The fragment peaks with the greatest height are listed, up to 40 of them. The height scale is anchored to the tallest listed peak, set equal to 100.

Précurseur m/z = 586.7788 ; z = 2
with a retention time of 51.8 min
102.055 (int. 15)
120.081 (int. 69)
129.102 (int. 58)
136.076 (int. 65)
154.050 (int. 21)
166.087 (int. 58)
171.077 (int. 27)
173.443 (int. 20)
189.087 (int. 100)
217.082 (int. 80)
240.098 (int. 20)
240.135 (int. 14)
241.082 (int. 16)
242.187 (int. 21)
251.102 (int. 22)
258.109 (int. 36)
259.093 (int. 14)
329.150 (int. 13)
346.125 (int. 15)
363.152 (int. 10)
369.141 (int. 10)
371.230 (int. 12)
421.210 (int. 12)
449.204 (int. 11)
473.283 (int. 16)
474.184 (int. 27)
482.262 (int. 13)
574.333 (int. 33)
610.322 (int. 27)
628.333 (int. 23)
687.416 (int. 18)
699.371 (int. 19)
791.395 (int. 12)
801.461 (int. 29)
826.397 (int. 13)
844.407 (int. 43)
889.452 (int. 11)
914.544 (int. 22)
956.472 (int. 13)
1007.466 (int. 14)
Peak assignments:
y1	166.087
y2	329.150
y5	699.371
y7	956.472
b2	217.082
b3	346.125
b4	474.184
b7	844.407
b8	1007.466
b7-H2O	826.397
a2	189.087
int. EQ-H2O	240.098
int. EE-H2O	241.082
int. IK	242.187
int. EQ	258.109
int. EE	259.093
int. IKE	371.230
int. KEY	421.210
E immonium	102.055
F immonium	120.081
Y immonium	136.076
Putative peptide: SEEQIKEYF [firm]
Modified residues: none
Molecular formula: C53H77N11O19
Precursor mass error: +2.8 ppm
Explained intensity: 63%
Cleavages seen: 5 of 8
Taxon: Homo sapiens
Neutral mass: 1171.543 Da

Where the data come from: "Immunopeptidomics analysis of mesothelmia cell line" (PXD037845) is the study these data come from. Organism(s): Homo sapiens. No protease step here; the peptides were measured undigested. Instrument: Orbitrap Fusion.